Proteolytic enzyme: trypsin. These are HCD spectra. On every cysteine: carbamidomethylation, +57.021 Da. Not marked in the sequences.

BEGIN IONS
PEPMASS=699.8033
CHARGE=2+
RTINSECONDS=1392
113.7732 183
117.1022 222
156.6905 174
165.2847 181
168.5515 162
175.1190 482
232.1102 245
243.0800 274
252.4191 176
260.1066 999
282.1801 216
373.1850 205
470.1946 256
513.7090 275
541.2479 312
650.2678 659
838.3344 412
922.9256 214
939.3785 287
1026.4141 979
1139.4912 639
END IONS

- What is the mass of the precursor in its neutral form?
  Subtract 1.00728 from the m/z and multiply the result by 2: 1397.592 Da.

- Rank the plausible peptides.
  VCISTHCHNDR
Probability correct: 0.99

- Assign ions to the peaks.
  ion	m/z
y1	175.1190
a2	232.1102
b2	260.1066
b3	373.1850
y7(2+)	470.1946
y8(2+)	513.7090
y4	541.2479
y10(2+)	650.2678
y6	838.3344
y7	939.3785
y8	1026.4141
y9	1139.4912

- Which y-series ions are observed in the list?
  y1, y4, y6, y7, y8, y9 and y10.